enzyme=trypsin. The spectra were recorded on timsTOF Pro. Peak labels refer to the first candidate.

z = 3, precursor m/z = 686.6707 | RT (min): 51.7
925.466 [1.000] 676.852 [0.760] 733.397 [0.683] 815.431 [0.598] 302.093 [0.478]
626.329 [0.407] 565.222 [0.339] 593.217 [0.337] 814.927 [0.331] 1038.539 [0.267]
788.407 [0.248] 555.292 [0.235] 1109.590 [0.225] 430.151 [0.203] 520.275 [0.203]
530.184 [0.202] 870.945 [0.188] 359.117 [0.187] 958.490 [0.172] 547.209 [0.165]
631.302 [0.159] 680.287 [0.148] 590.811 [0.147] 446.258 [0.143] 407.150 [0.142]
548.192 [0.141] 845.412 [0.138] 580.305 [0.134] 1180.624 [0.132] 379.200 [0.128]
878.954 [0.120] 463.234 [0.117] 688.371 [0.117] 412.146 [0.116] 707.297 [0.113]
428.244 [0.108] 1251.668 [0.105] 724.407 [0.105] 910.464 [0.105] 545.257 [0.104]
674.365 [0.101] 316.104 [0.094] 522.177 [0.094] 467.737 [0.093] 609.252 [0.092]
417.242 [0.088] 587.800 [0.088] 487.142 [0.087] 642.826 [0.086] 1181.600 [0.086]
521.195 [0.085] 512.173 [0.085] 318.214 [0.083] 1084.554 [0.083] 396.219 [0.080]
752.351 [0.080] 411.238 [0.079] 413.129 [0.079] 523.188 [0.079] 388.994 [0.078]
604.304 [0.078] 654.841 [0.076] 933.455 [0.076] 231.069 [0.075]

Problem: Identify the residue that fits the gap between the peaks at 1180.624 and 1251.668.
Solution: A residue mass of 71.037, that of alanine (A), matches the observed gap of 71.044.

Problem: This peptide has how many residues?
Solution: Peptide length = 19 residues.

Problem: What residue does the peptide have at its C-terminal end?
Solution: Lysine, i.e. K.

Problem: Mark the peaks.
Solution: {"y8": 925.466, "y13^2+": 676.852, "y14^2+": 733.397, "y15^2+ isotope": 815.431, "b3": 302.093, "y12^2+": 626.329, "a5": 565.222, "b5": 593.217, "y15^2+": 814.927, "y9": 1038.539, "y7": 788.407, "y10^2+": 555.292, "y10": 1109.590, "b4": 430.151, "internal-N(deam)DQ": 359.117, "y11^2+": 590.811, "y4": 446.258, "internal-DQY": 407.150, "y11": 1180.624, "y16^2+": 878.954, "y8^2+": 463.234, "b4-H2O": 412.146, "y4-H2O": 428.244, "y12": 1251.668, "y14-H2O^2+": 724.407, "y6": 674.365, "internal-N(deam)DQY": 522.177, "b4-NH3": 413.129}

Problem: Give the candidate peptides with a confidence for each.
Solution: AN(deam)DQYLTAAAIHNLDEAVK, 0.95

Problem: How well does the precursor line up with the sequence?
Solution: Calculated m/z 686.6761 implies an error of -7.9 ppm.

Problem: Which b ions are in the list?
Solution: b3, b4 and b5.

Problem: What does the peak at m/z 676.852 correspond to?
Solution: m/z 676.852 is due to y13^2+, that is, the last 13 residues (TAAAIHNLDEAVK), charge 2+.